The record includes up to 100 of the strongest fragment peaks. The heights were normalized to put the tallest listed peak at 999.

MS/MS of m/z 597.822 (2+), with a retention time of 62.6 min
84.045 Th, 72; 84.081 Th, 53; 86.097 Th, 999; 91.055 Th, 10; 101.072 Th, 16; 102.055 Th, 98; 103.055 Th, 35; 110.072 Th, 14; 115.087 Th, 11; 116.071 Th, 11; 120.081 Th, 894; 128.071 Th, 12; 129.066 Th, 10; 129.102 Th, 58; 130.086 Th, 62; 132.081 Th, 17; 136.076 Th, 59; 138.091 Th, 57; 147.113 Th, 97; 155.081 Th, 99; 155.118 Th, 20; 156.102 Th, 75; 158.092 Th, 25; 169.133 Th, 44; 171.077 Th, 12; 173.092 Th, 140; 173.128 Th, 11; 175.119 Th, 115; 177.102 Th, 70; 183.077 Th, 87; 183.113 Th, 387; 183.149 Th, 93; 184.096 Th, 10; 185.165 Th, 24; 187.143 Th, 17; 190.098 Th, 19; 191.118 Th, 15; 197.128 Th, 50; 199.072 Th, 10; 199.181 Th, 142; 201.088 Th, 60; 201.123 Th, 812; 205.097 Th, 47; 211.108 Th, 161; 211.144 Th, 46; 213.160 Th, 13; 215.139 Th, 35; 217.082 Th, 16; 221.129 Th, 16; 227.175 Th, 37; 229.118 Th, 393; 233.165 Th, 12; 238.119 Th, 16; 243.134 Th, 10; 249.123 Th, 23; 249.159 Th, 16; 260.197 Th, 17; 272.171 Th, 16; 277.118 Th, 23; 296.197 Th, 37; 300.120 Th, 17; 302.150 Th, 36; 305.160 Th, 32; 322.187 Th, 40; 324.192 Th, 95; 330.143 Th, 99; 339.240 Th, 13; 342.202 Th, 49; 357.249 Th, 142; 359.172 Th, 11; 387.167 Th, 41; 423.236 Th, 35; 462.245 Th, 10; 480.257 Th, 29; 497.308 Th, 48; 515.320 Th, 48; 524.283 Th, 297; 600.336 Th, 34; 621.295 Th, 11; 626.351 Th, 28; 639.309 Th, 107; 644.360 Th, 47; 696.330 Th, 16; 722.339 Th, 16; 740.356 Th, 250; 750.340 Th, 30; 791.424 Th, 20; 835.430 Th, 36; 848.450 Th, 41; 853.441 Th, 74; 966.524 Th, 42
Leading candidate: EVLLTDTTFR
Posterior probability: 0.99
Bond coverage: 8 of 9
From protein: Pyruvate carboxylase (pyc, A0A0B6AIT7)
Protein's organism: Priestia megaterium
Peak labels: [(175.119, "y1"), (322.187, "y2"), (423.236, "y3"), (524.283, "y4"), (639.309, "y5"), (740.356, "y6"), (853.441, "y7"), (966.524, "y8"), (229.118, "b2"), (342.202, "b3"), (158.092, "y1-NH3"), (305.160, "y2-NH3"), (621.295, "y5-H2O"), (835.430, "y7-H2O"), (211.108, "b2-H2O"), (324.192, "b3-H2O"), (102.055, "a1"), (201.123, "a2"), (185.165, "int(VL-CO)"), (187.143, "int(LT-CO)"), (197.128, "int(LT-H2O)"), (199.072, "int(TD-H2O)"), (199.181, "int(LL-CO)"), (213.160, "int(VL)"), (215.139, "int(LT)"), (217.082, "int(TD)"), (221.129, "int(TF-CO)"), (227.175, "int(LL)"), (249.123, "int(TF)"), (84.045, "E-H2O immonium"), (86.097, "L/I immonium"), (120.081, "F immonium")]
Likely interfering peptide: EAFGFEGTPIK/2 at m/z 598.30, with y1 147.113, b2 201.088, y2 260.197, y3 357.249, y5 515.320, y6 644.360, y7 791.424, y8 848.450

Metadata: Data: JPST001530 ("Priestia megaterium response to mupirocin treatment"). The material is from Priestia megaterium NBRC 15308 = ATCC 14581. Sample conditions: strain: NBRC 15308 (ATCC 14581). Proteins were digested with trypsin. Measured on Q Exactive.